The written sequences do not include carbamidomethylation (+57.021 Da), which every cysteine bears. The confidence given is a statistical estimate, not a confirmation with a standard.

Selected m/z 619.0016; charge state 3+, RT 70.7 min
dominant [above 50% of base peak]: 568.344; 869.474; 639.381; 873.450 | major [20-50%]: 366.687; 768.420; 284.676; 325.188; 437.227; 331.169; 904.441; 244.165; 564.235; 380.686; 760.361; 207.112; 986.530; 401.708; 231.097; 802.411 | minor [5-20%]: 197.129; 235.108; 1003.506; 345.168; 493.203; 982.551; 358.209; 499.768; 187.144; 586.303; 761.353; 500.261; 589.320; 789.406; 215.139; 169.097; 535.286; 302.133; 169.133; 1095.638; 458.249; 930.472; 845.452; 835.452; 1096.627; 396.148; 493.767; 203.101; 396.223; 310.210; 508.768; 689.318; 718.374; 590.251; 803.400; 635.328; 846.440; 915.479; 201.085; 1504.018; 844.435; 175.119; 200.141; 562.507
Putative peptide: SALQQMPLLALCPAVSR, strong, 90%
Mods: only the fixed ones; Molecular formula: C80H139N23O23S2; Theoretical neutral mass: 1853.9856 Da; Error: -1.4 ppm; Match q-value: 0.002; Organism: Cricetulus griseus
Interpreted peaks: 175.12 = y1 | 244.17 = a3 | 345.17 = y6²⁺ | 401.71 = y7²⁺ | 437.23 = y8²⁺ | 493.77 = y9²⁺ | 689.32 = y6 | 802.41 = y7 | 873.45 = y8 | 986.53 = y9

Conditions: The sample under study is from Cricetulus griseus. Sample conditions: strain: CHO-K1 (monoclonal antibody producing); material: cells; medium: SFM-II; treatment: temperature shift to 31 °C. Digestion enzyme: trypsin. The mass spectrometer used was Orbitrap Eclipse, with HCD as the fragmentation method.